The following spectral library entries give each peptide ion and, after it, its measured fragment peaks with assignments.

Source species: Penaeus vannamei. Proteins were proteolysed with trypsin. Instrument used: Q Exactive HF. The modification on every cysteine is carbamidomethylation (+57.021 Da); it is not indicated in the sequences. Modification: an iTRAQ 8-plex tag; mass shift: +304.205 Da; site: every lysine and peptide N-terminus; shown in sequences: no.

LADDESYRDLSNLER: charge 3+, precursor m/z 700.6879
175.119 [100%] <y1>
898.426 [57%]
691.336 [49%] <y11++>
188.110 [42%]
418.293 [38%] <b1>
842.397 [36%] <b12++>
201.181 [36%]
748.851 [33%] <y12++>
719.386 [32%] <b4>
136.075 [30%] <immonium Y>
841.888 [28%] <y14++>
219.191 [25%]
627.316 [23%] <y10++ 13C>
626.815 [23%] <y10++>
731.397 [22%] <y6>
979.478 [21%]
253.078 [21%]
110.071 [21%]
618.320 [19%] <y5>
604.361 [19%] <b3>
846.432 [19%] <y7>
163.111 [18%]
145.100 [18%]
941.946 [17%]
970.478 [15%]
144.065 [14%]
848.435 [14%] <b5>
305.210 [13%] <tag ion>
160.088 [12%]
143.100 [12%]
170.117 [11%]
963.479 [11%] <b14++>
158.093 [10%] <y1-NH3>
203.184 [10%]
158.080 [10%]
102.055 [10%] <immonium E>
221.192 [10%]
806.375 [10%] <y13++>
941.435 [9%]
985.507 [9%] <y8-NH3>
978.474 [8%]
683.332 [8%]
695.025 [8%] <parent-NH3+++>
785.385 [8%] <b11++>
828.420 [8%] <y7-H2O>
163.096 [8%]
489.328 [8%] <b2>
685.327 [8%] <b9++>
451.314 [7%]
147.110 [7%]
323.218 [7%]
112.087 [7%] <immonium R-NH3>
935.461 [7%] <b6>
161.110 [7%]
682.328 [7%] <y11-H2O++>
917.443 [7%] <b6-H2O>
694.679 [7%] <parent-H2O+++>
890.434 [7%] <b13-NH3++>
628.307 [6%]
287.139 [6%] <y2-NH3>
979.000 [6%]
145.111 [6%]
141.092 [6%]
243.133 [6%] <int LE>
Estimated confidence: very high, 99%

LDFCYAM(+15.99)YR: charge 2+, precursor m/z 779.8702
747.870 [100%] <parent-CH4SO++>
1190.529 [59%]
962.417 [54%] <y7-CH4SO>
533.319 [53%] <b2>
418.293 [41%] <b1>
1077.447 [38%]
201.182 [32%]
175.119 [28%] <y1>
136.076 [24%] <immonium Y>
203.184 [16%]
305.207 [14%]
1352.625 [13%]
145.099 [13%]
219.192 [13%]
141.093 [12%]
159.102 [12%]
1276.537 [12%]
221.194 [11%]
321.155 [11%] <y2-NH3>
840.414 [11%] <b4>
338.182 [11%] <y2>
147.109 [10%]
1026.406 [10%] <y7>
815.347 [10%] <y6-CH4SO>
149.116 [10%]
680.390 [10%] <b3>
1074.531 [10%] <b6>
143.101 [10%]
390.299 [10%] <a1>
205.190 [9%]
1141.431 [9%] <y8>
1254.536 [8%]
975.484 [8%] <a5>
1348.622 [7%]
1003.476 [7%] <b5>
163.111 [7%]
304.224 [7%]
421.217 [7%] <y3-CH4SO>
158.092 [6%] <y1-NH3>
1350.632 [6%]
655.314 [6%] <y5-CH4SO>
139.086 [6%]
492.253 [6%] <y4-CH4SO>
1274.548 [6%]
749.407 [6%]
747.367 [6%]
223.201 [6%]
1334.620 [5%]
404.192 [5%]
450.221 [5%]
1346.613 [5%]
1087.427 [4%]
1027.426 [4%]
435.316 [4%]
652.390 [4%] <a3>
1075.509 [4%]
451.312 [4%]
157.096 [4%]
133.043 [4%] <immonium C(cam)>
206.092 [4%]
737.377 [4%]
772.361 [4%]
1004.491 [4%]
1272.551 [4%]
Estimated confidence: very high, 99%

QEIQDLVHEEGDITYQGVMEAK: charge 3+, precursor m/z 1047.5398
849.418 [100%] <b12++>
451.315 [91%] <y1>
110.072 [79%] <immonium H>
253.079 [75%]
201.182 [69%]
1130.638 [60%] <b7>
136.076 [59%] <immonium Y>
219.192 [52%]
938.526 [48%] <y6>
918.484 [47%] <b5>
947.479 [44%] <b14-H2O++>
1031.570 [41%] <b6>
791.450 [37%]
522.354 [34%] <y2>
763.390 [33%] <b10++>
698.873 [32%] <b9++>
145.100 [31%]
433.270 [29%] <b1>
305.208 [29%]
203.183 [29%]
782.444 [29%] <y4>
175.119 [29%]
143.100 [26%]
634.354 [25%] <b8++>
255.086 [25%]
562.311 [24%] <b2>
221.194 [23%]
396.224 [22%]
205.190 [21%]
905.965 [21%] <b13++>
141.093 [21%]
651.401 [20%] <y3>
1330.708 [20%] <y9>
223.202 [19%]
675.402 [18%] <b3>
230.114 [18%]
147.099 [17%]
212.103 [16%]
290.144 [16%]
919.500 [16%]
183.149 [16%]
565.353 [16%]
1229.668 [16%] <y8>
420.235 [15%]
163.110 [15%]
791.902 [15%] <b11++>
568.196 [15%]
404.276 [14%]
267.109 [14%] <int HE>
956.492 [14%] <b14++>
139.086 [13%]
149.116 [13%]
147.110 [13%]
604.380 [13%]
792.422 [13%]
1331.674 [13%]
1066.565 [13%]
948.463 [12%]
891.950 [12%]
227.101 [12%]
452.312 [12%]
984.543 [12%]
157.096 [11%] <int GV>
1131.047 [11%]
Estimated confidence: very high, 99%